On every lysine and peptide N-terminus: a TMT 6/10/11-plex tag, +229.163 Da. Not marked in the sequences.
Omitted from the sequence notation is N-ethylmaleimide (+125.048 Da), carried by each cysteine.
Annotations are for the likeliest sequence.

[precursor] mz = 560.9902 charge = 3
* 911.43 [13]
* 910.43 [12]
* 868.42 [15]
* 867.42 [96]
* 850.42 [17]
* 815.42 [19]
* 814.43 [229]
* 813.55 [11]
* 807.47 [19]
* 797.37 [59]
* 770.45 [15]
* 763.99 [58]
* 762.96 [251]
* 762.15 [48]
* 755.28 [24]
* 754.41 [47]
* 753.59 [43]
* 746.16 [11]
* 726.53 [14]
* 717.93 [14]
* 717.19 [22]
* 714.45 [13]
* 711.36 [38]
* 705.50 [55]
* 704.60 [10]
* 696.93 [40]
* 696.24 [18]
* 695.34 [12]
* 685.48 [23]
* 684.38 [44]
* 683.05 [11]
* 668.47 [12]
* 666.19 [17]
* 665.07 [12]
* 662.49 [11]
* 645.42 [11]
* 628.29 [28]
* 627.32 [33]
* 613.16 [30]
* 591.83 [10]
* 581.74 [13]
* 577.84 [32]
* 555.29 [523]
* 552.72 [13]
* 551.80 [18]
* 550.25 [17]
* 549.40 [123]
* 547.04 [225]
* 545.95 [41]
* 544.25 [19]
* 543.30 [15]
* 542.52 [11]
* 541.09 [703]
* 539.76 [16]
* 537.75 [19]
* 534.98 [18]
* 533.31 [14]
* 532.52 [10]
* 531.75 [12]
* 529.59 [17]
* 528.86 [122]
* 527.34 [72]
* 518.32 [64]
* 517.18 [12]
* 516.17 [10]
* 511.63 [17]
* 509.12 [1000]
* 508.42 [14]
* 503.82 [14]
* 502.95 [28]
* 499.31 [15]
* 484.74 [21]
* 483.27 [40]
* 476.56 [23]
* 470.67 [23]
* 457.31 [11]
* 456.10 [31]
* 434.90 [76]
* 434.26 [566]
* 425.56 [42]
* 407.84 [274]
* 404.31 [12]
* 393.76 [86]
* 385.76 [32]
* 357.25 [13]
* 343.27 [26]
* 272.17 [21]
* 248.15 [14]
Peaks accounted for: y2 = 272.17, b1 = 343.27, y6^2 = 385.76, b5^2 = 407.84, y7^2 = 434.26, b7^2 = 484.74, y4-H2O = 509.12, p-H2O^3 = 555.29, b8^2 = 577.84, b9^2 = 627.32, b10^2 = 705.50, b5-NH3 = 797.37, b5 = 814.43, b5 M+1 = 815.42, y7 = 867.42, y7 M+1 = 868.42
Candidate: LREGEPGWVRPR
Estimated confidence: confident, 99%
Modifications: only the fixed ones
Chemical formula: C72[13C]4H122N23[15N]O19
Calculated mass: 1679.9423 Da
Mass error: +3.9 ppm
Source protein: Galactosylgalactosylxylosylprotein 3-beta-glucuronosyltransferase 3 (B3gat3, P58158)
Location: 145-156
Organism: Mus musculus
Residues the ladder does not order: R2-E5, P11-R12

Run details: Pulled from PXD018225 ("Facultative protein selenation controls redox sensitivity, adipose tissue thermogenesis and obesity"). The sample was sourced from Mus musculus. Tissue homogenized with TCEP and iodoacetamide or NEM alkylation, LysC/trypsin digestion, C18 SPE; nanoLC C18 180 min gradient, data-dependent MS/MS on Orbitrap (Fusion/Velos), some experiments with TMT SPS-MS3 quantitation. Digestion of the proteins employed trypsin. Tandem mass spectra were obtained on LTQ Orbitrap Velos by means of CID fragmentation. Fragments were measured at unit resolution, so match them within 0.5 m/z.